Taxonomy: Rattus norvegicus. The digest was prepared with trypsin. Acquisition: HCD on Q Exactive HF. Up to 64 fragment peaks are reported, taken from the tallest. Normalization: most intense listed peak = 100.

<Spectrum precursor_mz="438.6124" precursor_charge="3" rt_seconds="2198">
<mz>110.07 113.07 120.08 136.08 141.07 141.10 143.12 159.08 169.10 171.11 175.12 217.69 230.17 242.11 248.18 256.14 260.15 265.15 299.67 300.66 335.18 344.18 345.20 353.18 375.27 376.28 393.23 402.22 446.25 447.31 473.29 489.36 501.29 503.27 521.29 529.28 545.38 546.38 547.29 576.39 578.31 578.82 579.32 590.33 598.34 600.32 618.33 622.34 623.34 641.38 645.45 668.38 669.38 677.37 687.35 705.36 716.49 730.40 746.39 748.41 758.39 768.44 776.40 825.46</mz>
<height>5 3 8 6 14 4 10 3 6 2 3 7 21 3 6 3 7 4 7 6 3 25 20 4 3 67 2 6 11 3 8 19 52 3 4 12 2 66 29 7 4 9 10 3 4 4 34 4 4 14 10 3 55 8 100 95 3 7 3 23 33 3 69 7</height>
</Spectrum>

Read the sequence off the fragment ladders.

The precursor has m/z 438.6124 and charge 3+, which gives a neutral mass of 1312.815 Da.

y ions: C-terminus first, starting mass water plus a proton (19.018):
y1 376.28: +357.26 = K(+229.16)
y2 489.36: +113.08 = L/I
y3 546.38: +57.02 = G
y4 645.45: +99.07 = V
y5 716.49: +71.04 = A
Delta (MH+ - last y): 597.33 = a gap, left open

b ions read from the N-terminal end; the starting point is a proton (1.007):
b1 345.20: +344.19 = perhaps D, after taking off the terminal +229.16
b2 402.22: +57.02 = G
b3 501.29: +99.07 = V
b4 598.34: +97.05 = P
b5 669.38: +71.04 = A
b6 768.44: +99.06 = V
b7 825.46: +57.02 = G
From the last b ion to the whole peptide (MH+ - H2O): 470.35 = a gap that may be K(+229.16) + L/I (this step gives no order)

Partial sequence: [gap 344.19]GVPAVGLK(tmt). Any L could be I.

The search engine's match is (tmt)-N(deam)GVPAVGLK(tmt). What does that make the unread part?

(tmt)-N(deam) accounts for the 344.19 gap (calc. 344.190).
Calculated mass 1312.812 Da; observed 1312.815 Da.

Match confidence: 99%
Fragment annotation: intact tag 230.17; b1 345.20; y1 376.28; b2 402.22; y2 489.36; b3 501.29; y3 546.38; b4 598.34; a5 641.38; y4 645.45; b5 669.38; y5 716.49; b6 768.44; b7 825.46